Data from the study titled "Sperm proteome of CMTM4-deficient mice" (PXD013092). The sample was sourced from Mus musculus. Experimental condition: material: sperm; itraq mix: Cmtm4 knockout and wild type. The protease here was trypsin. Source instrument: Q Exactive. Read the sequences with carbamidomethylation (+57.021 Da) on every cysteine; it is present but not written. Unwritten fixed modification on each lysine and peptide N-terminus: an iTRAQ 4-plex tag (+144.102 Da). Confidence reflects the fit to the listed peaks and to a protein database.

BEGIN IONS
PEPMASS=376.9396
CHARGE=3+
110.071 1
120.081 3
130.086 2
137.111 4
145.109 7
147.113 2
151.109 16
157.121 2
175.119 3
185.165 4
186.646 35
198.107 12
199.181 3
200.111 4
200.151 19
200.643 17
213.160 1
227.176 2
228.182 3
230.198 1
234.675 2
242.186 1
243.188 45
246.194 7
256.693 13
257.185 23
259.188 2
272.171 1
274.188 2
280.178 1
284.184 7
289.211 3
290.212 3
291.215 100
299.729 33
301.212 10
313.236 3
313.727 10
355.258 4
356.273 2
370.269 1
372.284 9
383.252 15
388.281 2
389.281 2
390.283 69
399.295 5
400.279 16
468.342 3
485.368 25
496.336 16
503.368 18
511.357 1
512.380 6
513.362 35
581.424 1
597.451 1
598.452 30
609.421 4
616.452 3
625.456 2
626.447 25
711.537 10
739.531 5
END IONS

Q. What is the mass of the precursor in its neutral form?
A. The m/z less the proton mass (1.00728), all multiplied by 3, is 1127.797 Da.

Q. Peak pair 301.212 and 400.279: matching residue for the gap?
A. Difference 99.067, in line with valine (V) (residue mass 99.068).

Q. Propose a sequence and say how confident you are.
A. RVILLVK, probability 99%

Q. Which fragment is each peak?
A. 145.109 [intact tag]; 151.109 [b1²⁺]; 185.165 [int. VI-CO]; 199.181 [int. IL-CO]; 200.643 [b2²⁺]; 213.160 [int. VI]; 227.176 [int. IL]; 257.185 [b3²⁺]; 274.188 [y1-NH3]; 291.215 [y1]; 301.212 [b1]; 313.727 [b4²⁺]; 370.269 [b5²⁺]; 372.284 [a2]; 383.252 [b2-NH3]; 390.283 [y2]; 400.279 [b2]; 485.368 [a3]; 496.336 [b3-NH3]; 503.368 [y3]; 513.362 [b3]; 598.452 [a4]; 609.421 [b4-NH3]; 616.452 [y4]; 626.447 [b4]; 711.537 [a5]; 739.531 [b5]

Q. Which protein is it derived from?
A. 6-phosphogluconate dehydrogenase, decarboxylating (Pgd, Q9DCD0), residues 70 to 76.

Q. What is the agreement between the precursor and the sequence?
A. That is an error of -2.5 ppm, since the calculated m/z is 376.9405.

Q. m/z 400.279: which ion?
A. At m/z 400.279: b2, corresponding to the first 2 residues (RV), charge 1+.

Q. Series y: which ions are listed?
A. y1, y2, y3 and y4.